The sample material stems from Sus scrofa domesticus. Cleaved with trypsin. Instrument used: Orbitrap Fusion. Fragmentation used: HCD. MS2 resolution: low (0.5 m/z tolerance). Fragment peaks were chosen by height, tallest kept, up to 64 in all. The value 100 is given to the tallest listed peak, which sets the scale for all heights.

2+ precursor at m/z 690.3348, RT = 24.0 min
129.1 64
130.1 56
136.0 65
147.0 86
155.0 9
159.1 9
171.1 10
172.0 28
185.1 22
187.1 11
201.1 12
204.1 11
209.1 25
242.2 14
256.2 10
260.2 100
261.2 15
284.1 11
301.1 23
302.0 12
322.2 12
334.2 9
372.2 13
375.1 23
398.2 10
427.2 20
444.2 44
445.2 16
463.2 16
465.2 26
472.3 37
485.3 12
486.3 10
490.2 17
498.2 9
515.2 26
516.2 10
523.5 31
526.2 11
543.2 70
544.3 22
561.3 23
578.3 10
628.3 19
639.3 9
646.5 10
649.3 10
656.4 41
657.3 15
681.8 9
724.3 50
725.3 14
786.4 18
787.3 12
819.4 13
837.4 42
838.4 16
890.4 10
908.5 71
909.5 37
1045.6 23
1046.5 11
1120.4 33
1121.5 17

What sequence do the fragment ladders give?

Precursor: m/z 690.3348; charge: 2+; neutral mass: 1378.655 Da.

y series from the C-terminal end, starting value H2O + H+ (19.018):
y1 147.0: +128.0 = K/Q
y2 260.2: +113.2 = L/I
y3 375.1: +114.9 = D
y4 490.2: +115.1 = D
y5 561.3: +71.1 = A
y6 724.3: +163.0 = Y
y7 837.4: +113.1 = L/I
y8 908.5: +71.1 = A
y9 1045.6: +137.1 = H
What remains between the final y ion and the whole peptide (MH+)? 334.1 = a gap (residues unknown)

b ladder, starting at 1.007 for a proton, read from the N-terminus:
b2 172.0: +171.0 = possibly G + N (order not shown)
b4 472.3: +300.3 = possibly H + Y, or N + W (order not shown)
b5 543.2: +70.9 = A
b6 656.4: +113.2 = L/I
b7 819.4: +163.0 = Y
b8 890.4: +71.0 = A
b10 1120.4: +230.0 = possibly D + D, or E + T, or M + V (order not shown)
Last b ion to MH+ minus water: 241.3 = possibly K/Q + L/I (order not shown)

b 172.0 plus y 1045.6 differs from the neutral mass plus two protons by 163.1 = Y

Partial sequence: (171.0 Da)YHALYADDL(K/Q). L stands for leucine or isoleucine, which have the same mass.

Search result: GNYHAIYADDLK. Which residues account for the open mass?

GN weighs 171.064, for the gap of 171.0.
Peptide mass: 1378.652 Da (calculated).

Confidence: confident, 99%
Interpreted peaks:
m/z 147.0: y1
m/z 260.2: y2
m/z 375.1: y3
m/z 490.2: y4
m/z 561.3: y5
m/z 724.3: y6
m/z 837.4: y7
m/z 908.5: y8
m/z 1045.6: y9
m/z 523.5: y9^2
m/z 172.0: b2
m/z 472.3: b4
m/z 543.2: b5
m/z 656.4: b6
m/z 819.4: b7
m/z 890.4: b8
m/z 1120.4: b10
m/z 129.1: y1-H2O
m/z 242.2: y2-H2O
m/z 155.0: b2-NH3
m/z 526.2: b5-NH3
m/z 639.3: b6-NH3
m/z 444.2: a4
m/z 515.2: a5
m/z 628.3: a6
m/z 136.0: immonium Y
m/z 657.3: b6 13C
m/z 725.3: y6 13C
m/z 838.4: y7 13C
m/z 909.5: y8 13C
m/z 1046.5: y9 13C
m/z 1121.5: b10 13C